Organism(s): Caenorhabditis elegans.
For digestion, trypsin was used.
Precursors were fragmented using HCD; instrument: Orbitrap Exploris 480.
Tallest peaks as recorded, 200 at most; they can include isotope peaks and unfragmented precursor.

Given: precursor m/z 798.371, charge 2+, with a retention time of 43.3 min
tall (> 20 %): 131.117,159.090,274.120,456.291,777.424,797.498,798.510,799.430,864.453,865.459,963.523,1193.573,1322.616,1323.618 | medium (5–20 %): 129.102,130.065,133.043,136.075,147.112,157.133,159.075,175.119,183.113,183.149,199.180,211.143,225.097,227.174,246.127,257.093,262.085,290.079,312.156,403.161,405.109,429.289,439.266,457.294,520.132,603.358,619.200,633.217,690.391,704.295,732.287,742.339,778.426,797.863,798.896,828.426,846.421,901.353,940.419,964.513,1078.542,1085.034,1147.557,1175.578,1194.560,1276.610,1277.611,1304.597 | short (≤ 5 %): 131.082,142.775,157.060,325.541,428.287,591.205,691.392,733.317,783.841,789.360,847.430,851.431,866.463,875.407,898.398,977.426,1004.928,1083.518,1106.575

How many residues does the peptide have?
14 residues long.

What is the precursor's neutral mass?
1594.727 Da = 2 × (m/z − 1.00728).

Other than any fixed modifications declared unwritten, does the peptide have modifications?
Yes, carbamidomethylation on C2 and formylation on S4.

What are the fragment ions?
y1 +R 175.119
y4 +PAL 456.291
y5 +F 603.358
y6 +S 690.391
y7 +S 777.424
y8 +S 864.453
y9 +V 963.523
y10 +D 1078.542
y11 +S(fo) 1193.573
y12 +E 1322.616
b2 +LC(cam) 274.120
b3 +E 403.161
b5 +S(fo)D 633.217
b6 +V 732.287
y4-NH3 439.266
y11-H2O 1175.578
y12-H2O 1304.597
y13-NH3++ 733.317
a2 246.127
precursor-H2O++ 789.360
int(C(cam)E-CO) 262.085
int(C(cam)E) 290.079
int(C(cam)ES(fo)) 405.109
int(C(cam)ES(fo)D) 520.132
Imm-C(cam) 133.043
y4 isotope 457.294
y6 isotope 691.392
y7 isotope 778.426
y8 isotope 865.459
y8 2nd isotope 866.463
y12 isotope 1323.618

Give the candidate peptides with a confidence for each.
LC(cam)ES(fo)DVSSSFPALR, probability 90%

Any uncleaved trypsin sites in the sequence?
None present.

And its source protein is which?
Vitellogenin-6 (vit-6, P18948), residues 467 to 480.

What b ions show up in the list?
b2, b3, b5 and b6.

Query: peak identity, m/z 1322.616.
The signal at m/z 1322.616 is annotated y12: the last 12 residues (ESDVSSSFPALR), charge 1+.